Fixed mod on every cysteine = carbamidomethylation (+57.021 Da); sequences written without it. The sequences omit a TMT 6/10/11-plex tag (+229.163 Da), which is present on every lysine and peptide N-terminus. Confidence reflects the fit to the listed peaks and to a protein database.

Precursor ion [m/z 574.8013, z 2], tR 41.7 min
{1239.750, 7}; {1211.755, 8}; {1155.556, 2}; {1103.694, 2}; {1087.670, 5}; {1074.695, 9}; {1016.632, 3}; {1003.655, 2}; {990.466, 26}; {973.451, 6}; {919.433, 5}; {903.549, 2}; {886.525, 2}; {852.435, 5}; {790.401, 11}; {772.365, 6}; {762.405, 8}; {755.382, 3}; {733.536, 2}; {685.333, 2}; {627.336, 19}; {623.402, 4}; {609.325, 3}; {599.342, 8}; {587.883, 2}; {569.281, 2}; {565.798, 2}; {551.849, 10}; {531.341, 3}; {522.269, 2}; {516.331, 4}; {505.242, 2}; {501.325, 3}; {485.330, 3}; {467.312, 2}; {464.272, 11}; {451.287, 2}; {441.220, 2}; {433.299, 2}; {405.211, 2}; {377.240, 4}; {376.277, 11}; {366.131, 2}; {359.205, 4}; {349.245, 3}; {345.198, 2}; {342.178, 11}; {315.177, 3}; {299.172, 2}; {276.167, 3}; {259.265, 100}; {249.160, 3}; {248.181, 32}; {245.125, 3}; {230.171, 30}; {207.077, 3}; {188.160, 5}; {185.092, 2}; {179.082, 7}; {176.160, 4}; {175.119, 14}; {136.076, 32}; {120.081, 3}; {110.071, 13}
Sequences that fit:
1. FSYYPSR - confident
Mods: only the fixed ones | Chemical formula: C52[13C]4H78N11[15N]O14 | Monoisotopic mass: 1147.5865 Da | Error: +1.3 ppm | Backbone bonds with an ion: 5 of 6 | From protein: Putative L-amino-acid oxidase YobN (yobN, O34363) | Taxon: Bacillus subtilis | Neutral mass: 1147.588 Da | Residues the ladder does not order: P5-S6
Matched peaks: imm. Y = 136.076 | whole tag = 230.171 | b3 = 627.336 | y1 = 175.119 | b4 = 790.401 | b2 = 464.272 | y3-17 = 342.178 | a3 = 599.342 | a4 = 762.405 | y6 = 772.365 | b1 = 377.240 | y3 = 359.205 | b3-18 = 609.325 | a1 = 349.245 | imm. F = 120.081 | y2-17 = 245.125 | y5 = 685.333 | y4 = 522.269 | y4-17 = 505.242 | p-18^2+ = 565.798

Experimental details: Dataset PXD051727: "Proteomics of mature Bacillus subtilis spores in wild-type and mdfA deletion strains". Source organism: Bacillus subtilis PY79. The sample: strain: PY79; material: mature spores; extract: high pH reversed-phase peptide fraction; fraction: 4. The digestion used trypsin. Acquisition was done on Orbitrap Fusion.